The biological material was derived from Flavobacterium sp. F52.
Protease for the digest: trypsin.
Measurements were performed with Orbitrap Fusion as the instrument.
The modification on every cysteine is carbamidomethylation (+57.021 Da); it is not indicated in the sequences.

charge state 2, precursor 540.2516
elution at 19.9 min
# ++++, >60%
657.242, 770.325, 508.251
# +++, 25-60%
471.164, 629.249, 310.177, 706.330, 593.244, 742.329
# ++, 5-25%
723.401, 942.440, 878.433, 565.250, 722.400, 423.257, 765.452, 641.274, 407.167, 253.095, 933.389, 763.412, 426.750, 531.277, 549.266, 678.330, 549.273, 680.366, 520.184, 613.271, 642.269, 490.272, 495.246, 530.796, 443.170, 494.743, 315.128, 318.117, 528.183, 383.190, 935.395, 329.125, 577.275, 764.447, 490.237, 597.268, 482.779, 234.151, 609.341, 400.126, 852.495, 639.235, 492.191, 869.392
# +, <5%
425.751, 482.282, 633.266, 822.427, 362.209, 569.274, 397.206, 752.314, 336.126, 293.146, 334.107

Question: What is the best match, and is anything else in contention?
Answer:
1. HDM[Oxidation]AWIYK	99%

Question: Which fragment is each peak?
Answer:
253.095: b_2
293.146: y_2-NH3
310.177: y_2
329.125: b_5++
334.107: int DM[Oxidation]A
336.126: b_3-CH4SO
400.126: b_3
407.167: b_4-CH4SO
423.257: y_3
443.170: a_4
471.164: b_4
508.251: parent-CH4SO++
520.184: int DM[Oxidation]AW
593.244: b_5-CH4SO
609.341: y_4
629.249: a_5
639.235: b_5-H2O
657.242: b_5
680.366: y_5
706.330: b_6-CH4SO
742.329: a_6
752.314: b_6-H2O
763.412: y_6-CH4SO
770.325: b_6
869.392: b_7-CH4SO
878.433: y_7-CH4SO
933.389: b_7
942.440: y_7

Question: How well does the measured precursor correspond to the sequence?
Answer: Against the calculated m/z of 540.2526, the error is -1.8 ppm.

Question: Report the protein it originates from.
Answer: Cytochrome c (BB050_00977, A0AAC9CYG3, Flavobacterium anhuiense), residues 125 to 132; the same sequence is also encoded elsewhere (other genes: 2).